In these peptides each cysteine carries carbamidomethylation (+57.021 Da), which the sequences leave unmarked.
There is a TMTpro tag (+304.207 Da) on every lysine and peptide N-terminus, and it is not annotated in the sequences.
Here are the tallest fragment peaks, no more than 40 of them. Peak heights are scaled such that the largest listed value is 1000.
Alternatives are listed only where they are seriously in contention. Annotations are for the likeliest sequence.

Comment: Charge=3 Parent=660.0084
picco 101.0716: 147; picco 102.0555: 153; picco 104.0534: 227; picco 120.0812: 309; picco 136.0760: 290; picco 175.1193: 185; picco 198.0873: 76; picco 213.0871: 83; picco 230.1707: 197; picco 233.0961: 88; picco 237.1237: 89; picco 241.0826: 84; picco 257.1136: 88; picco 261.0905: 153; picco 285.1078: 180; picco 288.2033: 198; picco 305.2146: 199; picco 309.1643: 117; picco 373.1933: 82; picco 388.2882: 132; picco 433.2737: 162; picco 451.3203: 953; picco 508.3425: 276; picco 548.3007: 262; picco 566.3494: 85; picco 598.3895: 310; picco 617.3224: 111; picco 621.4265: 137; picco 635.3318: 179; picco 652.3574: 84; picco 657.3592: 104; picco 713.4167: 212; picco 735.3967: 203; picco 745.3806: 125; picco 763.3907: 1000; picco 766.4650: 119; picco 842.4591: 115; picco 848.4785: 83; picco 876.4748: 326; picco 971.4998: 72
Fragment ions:
* 101.0716 = immonium Q
* 102.0555 = immonium E
* 104.0534 = immonium M
* 120.0812 = immonium F
* 233.0961 = ME-CO internal
* 261.0905 = ME internal
* 305.2146 = cleaved tag
* 373.1933 = QIM internal
* 433.2737 = b1
* 451.3203 = y1
* 548.3007 = b2
* 598.3895 = y2
* 617.3224 = b3-H2O
* 635.3318 = b3
* 713.4167 = y3
* 735.3967 = a4
* 745.3806 = b4-H2O
* 763.3907 = b4
* 842.4591 = y4
* 848.4785 = a5
* 876.4748 = b5
* 971.4998 = y5
Sequences that fit:
* QDSQIMEEDFK (0.99)
Precursor error: +1.2 ppm
Share of listed intensity explained: 68%
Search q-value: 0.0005

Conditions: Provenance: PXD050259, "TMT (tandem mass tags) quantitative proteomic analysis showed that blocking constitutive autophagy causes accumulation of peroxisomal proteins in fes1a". The sample was taken from Arabidopsis thaliana. Sample conditions: material: seedlings; medium: MS solid medium. Protease for the digest: trypsin. Measured on Q Exactive HF (HCD).